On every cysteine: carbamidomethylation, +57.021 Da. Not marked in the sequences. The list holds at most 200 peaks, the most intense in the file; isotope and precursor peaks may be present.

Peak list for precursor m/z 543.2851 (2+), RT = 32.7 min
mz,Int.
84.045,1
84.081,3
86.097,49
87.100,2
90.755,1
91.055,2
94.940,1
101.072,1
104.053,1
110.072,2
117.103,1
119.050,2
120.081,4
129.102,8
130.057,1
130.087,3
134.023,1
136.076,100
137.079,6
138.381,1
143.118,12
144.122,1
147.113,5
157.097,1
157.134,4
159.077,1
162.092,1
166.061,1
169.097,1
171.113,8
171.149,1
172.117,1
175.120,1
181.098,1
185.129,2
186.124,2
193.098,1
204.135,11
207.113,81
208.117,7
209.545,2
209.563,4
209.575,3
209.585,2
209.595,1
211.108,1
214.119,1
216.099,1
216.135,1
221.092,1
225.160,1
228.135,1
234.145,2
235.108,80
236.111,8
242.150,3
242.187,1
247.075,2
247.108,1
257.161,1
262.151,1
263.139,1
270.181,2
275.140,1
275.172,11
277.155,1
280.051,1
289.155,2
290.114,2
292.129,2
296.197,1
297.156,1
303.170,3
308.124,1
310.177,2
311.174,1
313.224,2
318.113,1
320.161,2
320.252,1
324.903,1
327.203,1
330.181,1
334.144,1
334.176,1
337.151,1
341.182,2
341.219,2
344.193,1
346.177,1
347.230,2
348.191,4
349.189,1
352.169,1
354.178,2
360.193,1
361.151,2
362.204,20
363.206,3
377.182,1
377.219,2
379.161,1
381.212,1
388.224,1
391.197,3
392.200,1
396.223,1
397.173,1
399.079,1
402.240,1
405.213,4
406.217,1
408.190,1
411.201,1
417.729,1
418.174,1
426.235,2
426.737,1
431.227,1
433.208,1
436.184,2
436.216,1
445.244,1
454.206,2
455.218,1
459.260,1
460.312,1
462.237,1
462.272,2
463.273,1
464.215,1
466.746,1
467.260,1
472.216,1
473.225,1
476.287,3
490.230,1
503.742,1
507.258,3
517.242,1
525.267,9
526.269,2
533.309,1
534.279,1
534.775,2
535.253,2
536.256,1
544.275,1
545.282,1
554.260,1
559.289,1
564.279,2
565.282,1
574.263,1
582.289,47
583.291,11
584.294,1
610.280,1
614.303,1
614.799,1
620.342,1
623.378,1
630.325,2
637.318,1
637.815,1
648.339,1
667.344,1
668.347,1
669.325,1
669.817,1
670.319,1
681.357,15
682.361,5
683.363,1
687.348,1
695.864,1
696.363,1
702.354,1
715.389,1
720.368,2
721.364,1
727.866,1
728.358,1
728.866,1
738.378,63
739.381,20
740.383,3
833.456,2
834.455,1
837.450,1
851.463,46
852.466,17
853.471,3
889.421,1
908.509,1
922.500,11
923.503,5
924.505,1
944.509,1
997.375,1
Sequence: YALGVGYSAGK
Confidence in the match: very strong
Molecular formula: C50H76N12O15
Calculated mass: 1084.5553 Da
Precursor error: +0.3 ppm
Explained intensity: 87%
Cleavages seen: 10 of 10
Neutral mass: 1084.556 Da
Order not shown by the fragments: none
Peak labels: 147.11 = y1; 204.14 = y2; 275.17 = y3; 362.20 = y4; 525.27 = y5; 263.14 = y5(2+); 582.29 = y6; 681.36 = y7; 341.18 = y7(2+); 738.38 = y8; 851.46 = y9; 426.24 = y9(2+); 922.50 = y10; 235.11 = b2; 348.19 = b3; 405.21 = b4; 129.10 = y1-H2O; 130.09 = y1-NH3; 186.12 = y2-H2O; 257.16 = y3-H2O; 344.19 = y4-H2O; 507.26 = y5-H2O; 564.28 = y6-H2O; 720.37 = y8-H2O; 833.46 = y9-H2O; 330.18 = b3-H2O; 207.11 = a2; 377.22 = a4; 534.28 = precursor-H2O(2+); 534.78 = precursor-NH3(2+); 143.12 = internal-LG-CO; 157.10 = internal-GV; 157.13 = internal-AL-CO; 159.08 = internal-SA; 171.11 = internal-LG; 185.13 = internal-AL; 193.10 = internal-GY-CO; 214.12 = internal-GVG; 216.10 = internal-SAG; 221.09 = internal-GY; 242.15 = internal-ALG; 270.18 = internal-LGV; 290.11 = internal-GYS-H2O; 308.12 = internal-GYS; 320.16 = internal-VGY; 327.20 = internal-LGVG; 341.22 = internal-ALGV; 377.18 = internal-GVGY; 379.16 = internal-GYSA; 84.08 = K-NH3 immonium; 86.10 = L/I immonium; 136.08 = Y immonium; 87.10 = L/I immonium M+1; 137.08 = Y immonium M+1; 144.12 = internal-LG-CO M+1; 172.12 = internal-LG M+1; 208.12 = a2 M+1; 236.11 = b2 M+1; 363.21 = y4 M+1; 406.22 = b4 M+1; 426.74 = y9(2+) M+1; 526.27 = y5 M+1; 565.28 = y6-H2O M+1; 583.29 = y6 M+1; 584.29 = y6 M+2; 682.36 = y7 M+1; 683.36 = y7 M+2; 739.38 = y8 M+1; 740.38 = y8 M+2; 834.46 = y9-H2O M+1; 852.47 = y9 M+1; 853.47 = y9 M+2; 923.50 = y10 M+1; 924.51 = y10 M+2

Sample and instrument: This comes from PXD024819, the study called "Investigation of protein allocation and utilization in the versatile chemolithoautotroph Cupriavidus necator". The sample was prepared from Cupriavidus necator H16. Conditions of this sample: strain: H16 (DSM 428); genome: GCA_000009285.2; material: whole cells; setting: chemostat steady state; medium: minimal medium, ammonium limitation (fructose carbon source); dilution rate: 0.25 per hour. Proteolysis was carried out with trypsin. Fragmentation by HCD; spectra measured on Q Exactive HF.